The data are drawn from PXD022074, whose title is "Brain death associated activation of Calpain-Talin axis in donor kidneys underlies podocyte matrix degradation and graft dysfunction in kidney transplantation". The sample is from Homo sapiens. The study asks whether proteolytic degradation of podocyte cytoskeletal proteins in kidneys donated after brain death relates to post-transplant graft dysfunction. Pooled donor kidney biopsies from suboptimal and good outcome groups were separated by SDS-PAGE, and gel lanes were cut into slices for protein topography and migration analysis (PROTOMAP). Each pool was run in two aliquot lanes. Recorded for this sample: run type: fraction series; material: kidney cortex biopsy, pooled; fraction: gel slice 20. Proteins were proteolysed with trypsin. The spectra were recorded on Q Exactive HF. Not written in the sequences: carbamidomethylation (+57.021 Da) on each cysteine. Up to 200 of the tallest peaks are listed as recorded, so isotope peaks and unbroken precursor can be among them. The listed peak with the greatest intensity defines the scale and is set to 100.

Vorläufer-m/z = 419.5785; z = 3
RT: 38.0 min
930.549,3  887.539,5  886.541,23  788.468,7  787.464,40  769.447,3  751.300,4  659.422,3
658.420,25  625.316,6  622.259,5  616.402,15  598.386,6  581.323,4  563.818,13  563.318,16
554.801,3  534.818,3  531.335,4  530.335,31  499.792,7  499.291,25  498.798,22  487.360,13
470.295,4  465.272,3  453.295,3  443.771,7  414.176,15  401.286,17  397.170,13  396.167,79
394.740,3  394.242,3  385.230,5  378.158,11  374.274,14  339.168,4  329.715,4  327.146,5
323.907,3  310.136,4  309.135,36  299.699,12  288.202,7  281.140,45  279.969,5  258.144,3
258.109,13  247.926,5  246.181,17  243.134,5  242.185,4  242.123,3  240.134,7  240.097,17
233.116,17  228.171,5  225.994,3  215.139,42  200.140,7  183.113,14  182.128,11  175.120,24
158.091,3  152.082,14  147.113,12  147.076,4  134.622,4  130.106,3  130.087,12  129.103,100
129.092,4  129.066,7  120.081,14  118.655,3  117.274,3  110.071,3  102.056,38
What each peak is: 175.120 [y1+ +R]; 288.202 [y2+ +L]; 401.286 [y3+ +L]; 530.335 [y4+ +E]; 658.420 [y5+ +K]; 329.715 [y5++]; 787.464 [y6+ +E]; 394.242 [y6++]; 886.541 [y7+ +V]; 443.771 [y7++]; 243.134 [b2+ +LE]; 158.091 [y1-NH3+]; 769.447 [y6-H2O+]; 385.230 [y6-H2O++]; 498.798 [y8-H2O++]; 499.291 [y8-NH3++]; 563.318 [y9-H2O++]; 215.139 [a2+]; 102.056 [imm(E)]; 499.792 [y8-NH3++ 13C]; 531.335 [y4+ 13C]; 563.818 [y9-H2O++ 13C]; 659.422 [y5+ 13C]; 788.468 [y6+ 13C]; 887.539 [y7+ 13C]
Best hit: LEQVEKELLR, probability 0.99
Elemental formula: C55H97N15O18 | Explained intensity: 38% | Bond coverage: 8 of 9 | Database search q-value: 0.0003 | Protein: ATP synthase peripheral stalk subunit OSCP, mitochondrial (ATP5PO, P48047) | Residues: 55-64 | Organism: Homo sapiens | Measured neutral mass: 1255.714 Da | Residues whose order the peaks leave open: L1-E2